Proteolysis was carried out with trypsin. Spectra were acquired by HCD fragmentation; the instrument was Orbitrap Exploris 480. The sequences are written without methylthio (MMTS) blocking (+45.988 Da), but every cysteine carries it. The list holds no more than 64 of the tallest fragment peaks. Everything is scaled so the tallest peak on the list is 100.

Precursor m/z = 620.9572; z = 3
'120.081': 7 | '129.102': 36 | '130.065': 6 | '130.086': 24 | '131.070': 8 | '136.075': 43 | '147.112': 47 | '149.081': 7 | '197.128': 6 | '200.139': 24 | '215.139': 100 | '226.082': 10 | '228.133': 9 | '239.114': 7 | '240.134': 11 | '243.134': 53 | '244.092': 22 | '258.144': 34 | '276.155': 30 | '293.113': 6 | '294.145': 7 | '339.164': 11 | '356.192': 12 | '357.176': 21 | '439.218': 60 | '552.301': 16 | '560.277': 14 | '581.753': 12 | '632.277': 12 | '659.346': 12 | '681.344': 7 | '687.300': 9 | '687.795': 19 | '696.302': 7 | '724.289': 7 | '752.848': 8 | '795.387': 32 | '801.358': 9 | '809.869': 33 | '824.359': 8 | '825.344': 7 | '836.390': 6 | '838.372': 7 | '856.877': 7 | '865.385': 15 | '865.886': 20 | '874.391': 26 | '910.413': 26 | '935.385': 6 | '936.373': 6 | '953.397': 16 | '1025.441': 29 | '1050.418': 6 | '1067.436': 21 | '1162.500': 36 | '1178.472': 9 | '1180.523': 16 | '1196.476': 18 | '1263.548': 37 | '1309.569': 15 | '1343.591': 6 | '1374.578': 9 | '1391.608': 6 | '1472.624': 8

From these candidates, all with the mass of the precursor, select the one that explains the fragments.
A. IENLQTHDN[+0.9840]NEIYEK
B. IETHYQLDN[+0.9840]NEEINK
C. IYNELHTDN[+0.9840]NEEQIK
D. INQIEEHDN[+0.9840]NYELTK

A

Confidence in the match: 95%
Explained peaks:
- y1-H2O+, 129.102
- y1-NH3+, 130.086
- immonium Y, 136.075
- y1+, 147.112
- internal NL-CO, 200.139
- a2+, 215.139
- internal EN-H2O, 226.082
- internal NL, 228.133
- internal TH, 239.114
- b2+, 243.134
- internal EN, 244.092
- y2-H2O+, 258.144
- y2+, 276.155
- internal YE, 293.113
- b3-H2O+, 339.164
- internal NLQ, 356.192
- b3+, 357.176
- y3+, 439.218
- y4+, 552.301
- y9++, 581.753
- y10++, 632.277
- y5+, 681.344
- y11-H2O++, 687.300
- y11-NH3++, 687.795
- y11++, 696.302
- y12++, 752.848
- y6+, 795.387
- y13-NH3++, 801.358
- y13++, 809.869
- y14-H2O++, 865.385
- y14-H2O++ M+1, 865.886
- y14++, 874.391
- y7+, 910.413
- y8+, 1025.441
- y9+, 1162.500
- b10+, 1180.523
- y10+, 1263.548
- b11+, 1309.569
- y11-NH3+, 1374.578
- y11+, 1391.608